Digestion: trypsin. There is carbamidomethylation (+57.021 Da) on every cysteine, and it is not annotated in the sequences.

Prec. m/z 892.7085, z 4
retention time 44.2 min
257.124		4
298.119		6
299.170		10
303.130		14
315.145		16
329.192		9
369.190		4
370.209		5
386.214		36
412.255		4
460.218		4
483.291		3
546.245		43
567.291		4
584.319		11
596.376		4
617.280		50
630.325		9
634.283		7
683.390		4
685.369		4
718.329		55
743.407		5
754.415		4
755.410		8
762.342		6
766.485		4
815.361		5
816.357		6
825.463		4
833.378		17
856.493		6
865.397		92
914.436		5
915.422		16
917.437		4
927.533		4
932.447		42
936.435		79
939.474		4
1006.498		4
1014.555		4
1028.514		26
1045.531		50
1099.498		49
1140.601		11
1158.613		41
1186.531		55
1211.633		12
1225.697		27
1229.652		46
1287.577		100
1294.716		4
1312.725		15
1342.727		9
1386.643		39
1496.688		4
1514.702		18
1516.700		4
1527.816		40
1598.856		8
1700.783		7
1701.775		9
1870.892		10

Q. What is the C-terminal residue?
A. Arginine [R].

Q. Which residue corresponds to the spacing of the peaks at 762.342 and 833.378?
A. The gap amounts to 71.036; the matching residue is alanine (A) at residue mass 71.037.

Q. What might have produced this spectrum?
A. TNSPAYQAVLLALNAAVGLWQVTSYAFTACGPGR [almost certain, 99%]

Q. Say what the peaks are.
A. 257.124 is int. NAA, 299.170 is int. QAV, 303.130 is b3, 315.145 is int. WQ, 329.192 is y3, 369.190 is y4-NH3, 370.209 is int. ALNA, 386.214 is y4, 412.255 is int. QAVL, 460.218 is int. PAYQ, 546.245 is y5, 617.280 is y6, 630.325 is int. PAYQAV, 634.283 is b6, 718.329 is y7, 762.342 is b7, 815.361 is b8-H2O, 816.357 is b8-NH3, 833.378 is b8, 865.397 is y8, 914.436 is b9-H2O, 915.422 is b9-NH3, 932.447 is b9, 936.435 is y9, 1045.531 is b10, 1099.498 is y10, 1140.601 is b11-H2O, 1158.613 is b11, 1186.531 is y11, 1211.633 is b12-H2O, 1229.652 is b12, 1287.577 is y12, 1342.727 is b13, 1386.643 is y13, 1496.688 is y14-H2O, 1514.702 is y14, 1527.816 is b15, 1598.856 is b16, 1700.783 is y15, 1701.775 is y15 M+1, 1870.892 is y17

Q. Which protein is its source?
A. Adhesin-binding fucosylated histo-blood group antigen (babB, Q7WVA3, Helicobacter pylori), residues 88 to 121 (shared; other genes: 1).

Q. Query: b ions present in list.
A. b3, b6, b7, b8, b9, b10, b11, b12, b13, b15 and b16.